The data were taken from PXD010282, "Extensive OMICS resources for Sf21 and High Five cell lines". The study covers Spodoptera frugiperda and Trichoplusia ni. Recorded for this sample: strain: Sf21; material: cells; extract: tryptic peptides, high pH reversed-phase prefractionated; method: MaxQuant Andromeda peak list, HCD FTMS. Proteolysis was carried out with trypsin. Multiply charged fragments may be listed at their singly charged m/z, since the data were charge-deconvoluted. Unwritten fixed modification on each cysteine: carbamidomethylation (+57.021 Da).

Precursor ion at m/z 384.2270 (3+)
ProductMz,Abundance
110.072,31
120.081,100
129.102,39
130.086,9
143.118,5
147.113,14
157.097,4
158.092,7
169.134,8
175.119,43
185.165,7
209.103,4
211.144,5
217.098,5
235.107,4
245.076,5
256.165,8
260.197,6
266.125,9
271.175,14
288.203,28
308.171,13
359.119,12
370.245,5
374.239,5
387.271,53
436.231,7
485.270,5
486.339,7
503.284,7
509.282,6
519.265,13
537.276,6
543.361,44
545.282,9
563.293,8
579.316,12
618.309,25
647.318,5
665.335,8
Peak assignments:
110.072 H immonium
129.102 int. GV-CO
143.118 a2
157.097 int. GV
158.092 y1-NH3
175.119 y1
256.165 int. GVV
266.125 int. HQ
271.175 y2-NH3
288.203 y2
308.171 b3
370.245 y3-NH3
387.271 y3
436.231 b4
486.339 y4
509.282 a5
519.265 b5-H2O
537.276 b5
543.361 y5
665.335 b7
Best candidate: GLHQTAGVVLR 0.99
PTMs: none | Theoretical neutral mass: 1149.6618 Da | Mass error: -2.3 ppm | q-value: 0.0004 | Observed mass: 1149.659 Da